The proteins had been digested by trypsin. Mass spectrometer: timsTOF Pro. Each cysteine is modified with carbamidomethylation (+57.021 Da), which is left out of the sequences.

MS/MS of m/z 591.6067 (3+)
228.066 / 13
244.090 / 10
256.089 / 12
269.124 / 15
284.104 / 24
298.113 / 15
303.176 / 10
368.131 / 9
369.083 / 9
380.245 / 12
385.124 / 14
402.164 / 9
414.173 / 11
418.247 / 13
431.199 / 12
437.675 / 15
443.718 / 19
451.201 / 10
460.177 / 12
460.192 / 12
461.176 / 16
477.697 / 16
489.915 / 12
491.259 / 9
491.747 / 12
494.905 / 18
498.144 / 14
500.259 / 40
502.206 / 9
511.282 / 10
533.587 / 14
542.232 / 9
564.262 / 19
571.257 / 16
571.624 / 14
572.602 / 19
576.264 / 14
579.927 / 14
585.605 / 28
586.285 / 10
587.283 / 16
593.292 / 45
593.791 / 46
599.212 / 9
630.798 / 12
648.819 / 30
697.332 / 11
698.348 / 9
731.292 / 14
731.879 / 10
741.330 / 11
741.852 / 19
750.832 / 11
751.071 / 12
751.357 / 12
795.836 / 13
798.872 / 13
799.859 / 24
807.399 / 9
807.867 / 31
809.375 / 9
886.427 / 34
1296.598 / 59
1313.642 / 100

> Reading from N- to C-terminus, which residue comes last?
Arginine, i.e. R.

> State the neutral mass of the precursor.
Applying (m/z − 1.00728) × 3 yields 1771.798 Da.

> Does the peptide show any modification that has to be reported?
Yes, the following: deamidation on N3.

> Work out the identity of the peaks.
256.089 [b3-H2O]; 303.176 [y2]; 443.718 [y7++]; 451.201 [int NHAQ]; 460.177 [b4]; 491.747 [y8-NH3++]; 500.259 [y8++]; 511.282 [y4]; 572.602 [y14+++]; 585.605 [precursor-H2O+++]; 593.292 [y10++]; 593.791 [y10++ M+1]; 648.819 [y11-NH3++]; 741.852 [y12-NH3++]; 798.872 [y13-H2O++]; 799.859 [b14++]; 807.867 [y13++]; 886.427 [y7]; 1296.598 [y11-NH3]; 1313.642 [y11]

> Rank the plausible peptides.
GTN(+0.98)WQDAIFNNHAQR
P(correct): 0.85
Other candidates: GTNWQ(+0.98)DAIFNNHAQR (prob. 0.10)
Localization is not certain.